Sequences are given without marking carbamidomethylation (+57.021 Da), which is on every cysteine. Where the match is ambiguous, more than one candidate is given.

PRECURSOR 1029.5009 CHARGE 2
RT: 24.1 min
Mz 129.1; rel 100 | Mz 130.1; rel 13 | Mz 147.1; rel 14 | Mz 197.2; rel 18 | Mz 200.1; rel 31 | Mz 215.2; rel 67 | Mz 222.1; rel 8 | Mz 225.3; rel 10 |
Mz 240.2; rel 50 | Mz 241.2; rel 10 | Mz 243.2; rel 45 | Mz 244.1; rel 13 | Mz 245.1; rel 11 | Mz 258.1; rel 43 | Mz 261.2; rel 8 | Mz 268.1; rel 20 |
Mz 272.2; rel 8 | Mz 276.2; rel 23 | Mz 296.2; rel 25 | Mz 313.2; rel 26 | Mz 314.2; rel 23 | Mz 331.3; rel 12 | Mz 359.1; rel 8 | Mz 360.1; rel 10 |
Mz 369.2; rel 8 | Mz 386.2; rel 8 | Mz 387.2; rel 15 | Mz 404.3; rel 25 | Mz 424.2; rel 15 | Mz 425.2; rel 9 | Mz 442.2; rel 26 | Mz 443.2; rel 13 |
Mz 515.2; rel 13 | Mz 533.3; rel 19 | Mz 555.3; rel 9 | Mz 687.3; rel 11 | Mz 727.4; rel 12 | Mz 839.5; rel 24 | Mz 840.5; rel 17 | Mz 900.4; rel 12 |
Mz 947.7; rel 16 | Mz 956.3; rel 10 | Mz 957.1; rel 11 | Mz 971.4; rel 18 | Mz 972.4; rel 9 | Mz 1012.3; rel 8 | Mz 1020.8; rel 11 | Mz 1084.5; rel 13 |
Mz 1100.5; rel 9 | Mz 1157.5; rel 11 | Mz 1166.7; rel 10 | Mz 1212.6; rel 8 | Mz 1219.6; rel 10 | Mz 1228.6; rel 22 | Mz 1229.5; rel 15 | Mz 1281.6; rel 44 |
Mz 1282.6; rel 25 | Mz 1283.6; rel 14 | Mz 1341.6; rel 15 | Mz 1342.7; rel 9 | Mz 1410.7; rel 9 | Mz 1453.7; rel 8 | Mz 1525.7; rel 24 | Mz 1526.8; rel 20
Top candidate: ELAQIAGRPTEDEDEKEK (0.99)
Mods: none; Formula: C85H140N24O35; Precursor mass error: -2.0 ppm; Share of listed intensity explained: 57%; Protein match: Protein phosphatase 1G (PPM1G, O15355); Residues: 113-130; Protein's organism: Homo sapiens; Precursor neutral mass: 2056.987 Da
Assigned peaks: 147.1 -> y1, 276.2 -> y2, 404.3 -> y3, 533.3 -> y4, 1219.6 -> y10, 243.2 -> b2, 314.2 -> b3, 442.2 -> b4, 555.3 -> b5, 839.5 -> b8, 1166.7 -> b11, 1281.6 -> b12, 1410.7 -> b13, 1525.7 -> b14, 129.1 -> y1-H2O, 258.1 -> y2-H2O, 386.2 -> y3-H2O, 387.2 -> y3-NH3, 515.2 -> y4-H2O, 225.3 -> b2-H2O, 296.2 -> b3-H2O, 424.2 -> b4-H2O, 215.2 -> a2, 1020.8 -> parent-H2O++, 840.5 -> b8 isotope, 1282.6 -> b12 isotope, 1526.8 -> b14 isotope

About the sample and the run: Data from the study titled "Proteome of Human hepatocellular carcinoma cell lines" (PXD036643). Sample: Homo sapiens. Recorded for this sample: run type: fraction series; strain: HCCLM3; material: cultured cells; health: hepatocellular carcinoma; medium: DMEM with 10% fetal bovine serum; extract: whole-cell lysate tryptic peptides, high-pH reversed-phase fractionated; fraction: 1. The proteins underwent trypsin digestion. The instrument was Q Exactive HF, and the fragmentation method was HCD. Fragment masses are of low resolution, good to about 0.5 m/z.